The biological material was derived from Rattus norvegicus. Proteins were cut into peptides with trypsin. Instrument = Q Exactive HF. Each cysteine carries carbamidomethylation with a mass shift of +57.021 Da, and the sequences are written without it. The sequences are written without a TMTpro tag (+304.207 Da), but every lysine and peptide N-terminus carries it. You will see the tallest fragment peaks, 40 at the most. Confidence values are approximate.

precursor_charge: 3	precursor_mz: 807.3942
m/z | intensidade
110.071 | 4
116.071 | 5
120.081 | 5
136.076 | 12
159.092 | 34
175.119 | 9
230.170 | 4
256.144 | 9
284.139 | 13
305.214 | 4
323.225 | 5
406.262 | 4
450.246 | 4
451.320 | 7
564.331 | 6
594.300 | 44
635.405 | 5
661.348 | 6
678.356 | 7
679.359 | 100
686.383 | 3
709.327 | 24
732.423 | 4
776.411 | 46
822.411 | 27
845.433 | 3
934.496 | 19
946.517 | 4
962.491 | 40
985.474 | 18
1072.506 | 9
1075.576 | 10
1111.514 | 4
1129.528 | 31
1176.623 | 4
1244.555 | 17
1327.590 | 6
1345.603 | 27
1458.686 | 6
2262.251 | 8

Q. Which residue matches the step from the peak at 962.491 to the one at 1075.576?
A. The interval measures 113.085 and matches leucine or isoleucine (L/I), residue mass 113.084.

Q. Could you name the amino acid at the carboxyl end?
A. Arginine (R)

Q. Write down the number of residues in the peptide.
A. It contains 20 residues.

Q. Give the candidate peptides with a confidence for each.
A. TTGDPWLTDGSYLDGSGFAR
ID confidence: high
Other candidates: none close

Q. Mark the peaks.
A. 175.119 [y1], 450.246 [y4], 594.300 [y6], 709.327 [y7], 822.411 [y8], 985.474 [y9], 1072.506 [y10], 1129.528 [y11], 1244.555 [y12], 1345.603 [y13], 1458.686 [y14], 406.262 [b1], 564.331 [b3], 679.359 [b4], 776.411 [b5], 962.491 [b6], 1075.576 [b7], 1176.623 [b8], 1111.514 [y11-H2O], 1327.590 [y13-H2O], 661.348 [b4-H2O], 934.496 [a6], 256.144 [int(PW-CO)], 284.139 [int(PW)], 120.081 [imm. F], 136.076 [imm. Y], 159.092 [imm. W], 305.214 [cleaved tag]